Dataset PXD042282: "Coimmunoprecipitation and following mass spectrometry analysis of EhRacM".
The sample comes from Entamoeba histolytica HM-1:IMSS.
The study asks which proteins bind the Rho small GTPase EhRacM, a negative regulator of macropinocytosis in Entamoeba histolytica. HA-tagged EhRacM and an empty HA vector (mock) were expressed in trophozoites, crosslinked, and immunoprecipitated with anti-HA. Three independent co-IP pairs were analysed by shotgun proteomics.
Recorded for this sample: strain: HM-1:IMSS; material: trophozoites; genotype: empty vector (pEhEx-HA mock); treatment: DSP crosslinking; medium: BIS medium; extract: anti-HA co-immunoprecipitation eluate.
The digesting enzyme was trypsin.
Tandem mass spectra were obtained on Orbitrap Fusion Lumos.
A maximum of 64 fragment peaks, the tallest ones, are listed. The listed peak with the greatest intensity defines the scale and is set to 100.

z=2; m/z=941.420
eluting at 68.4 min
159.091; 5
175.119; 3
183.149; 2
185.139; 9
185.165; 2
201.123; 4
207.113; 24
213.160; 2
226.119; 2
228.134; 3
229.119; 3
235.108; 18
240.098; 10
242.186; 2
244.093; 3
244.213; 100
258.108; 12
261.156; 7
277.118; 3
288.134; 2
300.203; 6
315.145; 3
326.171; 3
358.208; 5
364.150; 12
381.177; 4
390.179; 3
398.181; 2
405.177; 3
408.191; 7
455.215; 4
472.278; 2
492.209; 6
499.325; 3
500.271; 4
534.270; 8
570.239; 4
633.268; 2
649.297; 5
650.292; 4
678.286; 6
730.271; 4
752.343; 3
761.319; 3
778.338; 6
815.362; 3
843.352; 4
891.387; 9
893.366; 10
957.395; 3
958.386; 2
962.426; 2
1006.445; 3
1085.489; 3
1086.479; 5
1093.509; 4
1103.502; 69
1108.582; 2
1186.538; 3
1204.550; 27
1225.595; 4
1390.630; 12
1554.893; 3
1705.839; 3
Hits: {"SFEQWTPLDEDC(cam)INK": 0.99}
Molecular formula: C82H120N20O29S
Monoisotopic mass: 1880.8251 Da
Share of listed intensity explained: 59%
Cleavages seen: 11 of 14
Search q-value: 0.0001
Precursor neutral mass: 1880.825 Da
Residues the ladder does not order: S1-F2, C12-I13, N14-K15
Ions assigned: [(159.091, "imm. W"), (201.123, "internal-LD-CO"), (207.113, "a2"), (228.134, "internal-IN"), (229.119, "internal-LD"), (235.108, "b2"), (240.098, "internal-EQ-H2O"), (258.108, "internal-EQ"), (261.156, "y2"), (277.118, "internal-FE"), (288.134, "internal-WT"), (315.145, "internal-QW"), (326.171, "internal-PLD"), (364.150, "b3"), (405.177, "internal-FEQ"), (455.215, "internal-PLDE"), (492.209, "b4"), (534.270, "y4"), (570.239, "internal-PLDED"), (649.297, "y5"), (650.292, "a5"), (678.286, "b5"), (730.271, "internal-PLDEDC(cam)"), (761.319, "b6-H2O"), (778.338, "y6"), (815.362, "y13-H2O^2"), (893.366, "y7"), (1006.445, "y8"), (1085.489, "y9-H2O"), (1086.479, "b9-H2O"), (1103.502, "y9"), (1186.538, "y10-H2O"), (1204.550, "y10"), (1390.630, "y11")]